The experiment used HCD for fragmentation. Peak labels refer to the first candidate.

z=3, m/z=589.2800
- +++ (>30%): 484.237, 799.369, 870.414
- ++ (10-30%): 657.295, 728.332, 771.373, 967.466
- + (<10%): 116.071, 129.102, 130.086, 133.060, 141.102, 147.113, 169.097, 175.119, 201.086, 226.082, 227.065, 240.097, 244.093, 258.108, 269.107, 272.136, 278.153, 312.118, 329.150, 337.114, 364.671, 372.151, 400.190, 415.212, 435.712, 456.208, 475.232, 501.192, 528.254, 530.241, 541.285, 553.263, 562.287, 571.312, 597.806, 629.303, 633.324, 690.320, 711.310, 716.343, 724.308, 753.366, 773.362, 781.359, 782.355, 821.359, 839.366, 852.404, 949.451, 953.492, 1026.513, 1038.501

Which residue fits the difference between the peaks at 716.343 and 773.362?
The gap amounts to 57.019; the matching residue is glycine (G) at residue mass 57.021.

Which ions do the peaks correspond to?
y1 = 147.11, y2 = 278.15, y3 = 415.21, y4 = 530.24, y5 = 629.30, y6 = 716.34, y7 = 773.36, y8 = 870.41, y8²⁺ = 435.71, y9 = 967.47, y9²⁺ = 484.24, y10 = 1038.50, b2 = 272.14, b3 = 400.19, b4 = 528.25, b5 = 657.30, b5²⁺ = 329.15, b6 = 728.33, b6²⁺ = 364.67, b7 = 799.37, y1-H2O = 129.10, y1-NH3 = 130.09, y8-H2O = 852.40, y9-H2O = 949.45, y9-H2O²⁺ = 475.23, b6-NH3 = 711.31, b7-H2O = 781.36, b7-NH3 = 782.36, a7 = 771.37, int(AP-CO) = 141.10, int(AP) = 169.10, int(EA) = 201.09, int(QE-H2O) = 240.10, int(DQ) = 244.09, int(QE) = 258.11, int(HM) = 269.11, int(DQQ) = 372.15, int(PGSVD) = 456.21, int(DQQE) = 501.19, int(PPGSVD) = 553.26

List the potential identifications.
RDQQEAAPPGSVDHMK (99%)

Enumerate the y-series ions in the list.
y1, y2, y3, y4, y5, y6, y7, y8, y9 and y10.

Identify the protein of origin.
Cingulin (CGN, Q9P2M7), residues 300 to 315.

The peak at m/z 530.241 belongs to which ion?
What appears at m/z 530.241 is y4, namely the last 4 residues (DHMK), charge 1+.